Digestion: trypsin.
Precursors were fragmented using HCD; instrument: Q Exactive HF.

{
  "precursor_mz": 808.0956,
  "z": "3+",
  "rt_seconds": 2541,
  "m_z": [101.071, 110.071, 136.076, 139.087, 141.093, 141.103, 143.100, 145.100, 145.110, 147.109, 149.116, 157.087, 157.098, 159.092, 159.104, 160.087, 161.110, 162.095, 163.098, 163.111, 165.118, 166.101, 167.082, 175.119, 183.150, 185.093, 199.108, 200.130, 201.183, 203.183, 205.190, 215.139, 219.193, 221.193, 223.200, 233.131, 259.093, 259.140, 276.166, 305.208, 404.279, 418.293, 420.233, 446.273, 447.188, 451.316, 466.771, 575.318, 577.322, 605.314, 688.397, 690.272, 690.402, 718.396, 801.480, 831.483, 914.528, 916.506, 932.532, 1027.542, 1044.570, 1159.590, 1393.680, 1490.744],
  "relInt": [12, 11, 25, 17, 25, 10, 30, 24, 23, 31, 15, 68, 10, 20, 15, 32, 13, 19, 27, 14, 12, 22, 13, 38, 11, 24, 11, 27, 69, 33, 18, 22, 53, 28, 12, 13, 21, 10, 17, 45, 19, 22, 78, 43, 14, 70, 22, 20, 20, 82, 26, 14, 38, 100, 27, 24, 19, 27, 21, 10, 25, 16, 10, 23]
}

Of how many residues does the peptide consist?
19 residues in total.

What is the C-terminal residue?
R = arginine.

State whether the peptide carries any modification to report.
Yes, specifically an iTRAQ 8-plex tag on the N-terminus and deamidation on N1.

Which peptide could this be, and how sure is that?
1. (itraq8)-N(deam)GQLITPSFDQDILEGITR, 98%

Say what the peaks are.
101.071 is immonium Q, 175.119 is y1, 259.140 is y2-NH3, 276.166 is y2, 420.233 is b1, 446.273 is y4, 447.188 is int PSFD, 575.318 is y5, 577.322 is a3, 605.314 is b3, 688.397 is y6, 690.272 is int PSFDQD, 690.402 is a4, 718.396 is b4, 801.480 is y7, 831.483 is b5, 914.528 is b6-H2O, 916.506 is y8, 932.532 is b6, 1027.542 is y9-NH3, 1044.570 is y9, 1159.590 is y10, 1393.680 is y12, 1490.744 is y13

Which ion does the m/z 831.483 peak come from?
mz=831.483; ion=b5; description=the first 5 residues (NGQLI), charge 1+

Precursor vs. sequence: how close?
With a calculated m/z of 808.0971, the error comes to -1.8 ppm.

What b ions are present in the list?
b1, b3, b4, b5 and b6.